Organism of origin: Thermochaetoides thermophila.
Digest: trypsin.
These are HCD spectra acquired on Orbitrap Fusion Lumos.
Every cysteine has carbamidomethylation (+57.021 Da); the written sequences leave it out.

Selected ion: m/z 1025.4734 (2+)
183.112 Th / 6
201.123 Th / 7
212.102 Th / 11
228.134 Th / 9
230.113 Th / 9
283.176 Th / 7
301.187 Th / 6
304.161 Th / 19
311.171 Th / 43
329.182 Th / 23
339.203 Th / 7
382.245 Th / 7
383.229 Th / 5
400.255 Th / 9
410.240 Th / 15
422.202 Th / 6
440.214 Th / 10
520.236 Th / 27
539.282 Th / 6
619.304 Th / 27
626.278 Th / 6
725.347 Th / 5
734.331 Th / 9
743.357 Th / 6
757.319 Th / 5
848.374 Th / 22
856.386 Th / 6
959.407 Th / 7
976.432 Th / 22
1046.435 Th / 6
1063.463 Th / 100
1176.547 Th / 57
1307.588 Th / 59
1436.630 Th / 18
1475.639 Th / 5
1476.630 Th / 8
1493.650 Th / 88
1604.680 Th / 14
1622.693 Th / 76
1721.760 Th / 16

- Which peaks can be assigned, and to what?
  304.16 y2 +ER, 520.24 y4 +SE, 619.30 y5 +V, 734.33 y6 +D, 848.37 y7 +N, 976.43 y8 +Q, 1063.46 y9 +S, 1176.55 y10 +L, 1307.59 y11 +M, 1436.63 y12 +E, 1493.65 y13 +G, 1622.69 y14 +E, 1721.76 y15 +V, 228.13 b3 +VGA, 329.18 b4 +T, 743.36 b8, 959.41 y8-NH3, 1046.44 y9-NH3, 1475.64 y13-H2O, 1476.63 y13-NH3, 1604.68 y14-H2O, 311.17 b4-H2O, 410.24 b5-H2O, 539.28 b6-H2O, 725.35 b8-H2O, 856.39 b9-H2O, 301.19 a4, 183.11 int(TV-H2O), 201.12 int(TV), 212.10 int(GAT-H2O), 230.11 int(GAT)

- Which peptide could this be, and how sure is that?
  1) VGATVEGEMLSQNDVSEER | very high, 99%